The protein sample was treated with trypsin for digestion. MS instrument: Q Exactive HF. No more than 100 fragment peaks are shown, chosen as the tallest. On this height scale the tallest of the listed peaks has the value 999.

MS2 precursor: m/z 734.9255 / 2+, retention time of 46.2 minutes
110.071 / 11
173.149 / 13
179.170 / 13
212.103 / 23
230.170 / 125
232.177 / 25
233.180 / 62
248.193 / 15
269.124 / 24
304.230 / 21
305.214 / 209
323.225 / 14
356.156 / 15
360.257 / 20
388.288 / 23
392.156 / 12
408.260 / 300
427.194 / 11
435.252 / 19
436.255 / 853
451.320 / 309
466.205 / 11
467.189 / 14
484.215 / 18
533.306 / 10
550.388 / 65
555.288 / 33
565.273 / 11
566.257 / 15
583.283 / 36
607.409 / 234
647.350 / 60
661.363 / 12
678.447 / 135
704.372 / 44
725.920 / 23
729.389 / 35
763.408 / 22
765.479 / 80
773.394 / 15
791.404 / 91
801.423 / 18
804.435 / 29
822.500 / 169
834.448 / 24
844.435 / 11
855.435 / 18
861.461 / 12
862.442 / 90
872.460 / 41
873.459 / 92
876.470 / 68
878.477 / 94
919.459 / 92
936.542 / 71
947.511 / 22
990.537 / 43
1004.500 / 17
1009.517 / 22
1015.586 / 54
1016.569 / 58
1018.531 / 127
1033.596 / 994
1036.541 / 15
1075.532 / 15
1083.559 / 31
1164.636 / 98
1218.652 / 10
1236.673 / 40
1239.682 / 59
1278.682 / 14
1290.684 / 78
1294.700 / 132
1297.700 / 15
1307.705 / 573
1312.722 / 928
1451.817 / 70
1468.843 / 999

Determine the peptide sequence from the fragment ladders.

In neutral form, the 2+ precursor at m/z 734.9255 has a mass of 1467.836 Da.

Reading from the C-terminal end, the y series starts at water plus a proton (19.018):
y1 451.320: +432.302 = K(+304.21)
y2 550.388: +99.068 = V
y3 607.409: +57.021 = G
y4 678.447: +71.038 = A
y5 765.479: +87.032 = S
y6 822.500: +57.021 = G
y7 936.542: +114.042 = N
y8 1033.596: +97.054 = P
The last y ion falls 435.25 short of MH+, which corresponds to M with the terminal +304.21

b ions in order from the N-terminus, measured from a proton (1.007):
b1 436.255: +435.248 = M with the terminal +304.21
b2 533.306: +97.051 = P
b3 647.350: +114.044 = N
b4 704.372: +57.022 = G
b5 791.404: +87.032 = S
b6 862.442: +71.038 = A
b7 919.459: +57.017 = G
b8 1018.531: +99.072 = V
Final b -> MH+ less water: 432.30 = K(+304.21)

This spectrum was matched to (tmtpro)-MPNGSAGVK(tmtpro), which has a computed mass of 1467.836 Da.

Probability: 99%
What each peak is: 451.320 (y1), 550.388 (y2), 607.409 (y3), 678.447 (y4), 765.479 (y5), 822.500 (y6), 936.542 (y7), 1033.596 (y8), 436.255 (b1), 533.306 (b2), 647.350 (b3), 704.372 (b4), 791.404 (b5), 862.442 (b6), 919.459 (b7), 1018.531 (b8), 1015.586 (y8-H2O), 1016.569 (y8-NH3), 773.394 (b5-H2O), 844.435 (b6-H2O), 408.260 (a1), 763.408 (a5), 834.448 (a6), 990.537 (a8), 725.920 (precursor-H2O++), 1468.843 (precursor), 212.103 (internal-PN), 269.124 (internal-PNG), 356.156 (internal-PNGS), 427.194 (internal-PNGSA), 484.215 (internal-PNGSAG), 305.214 (intact tag)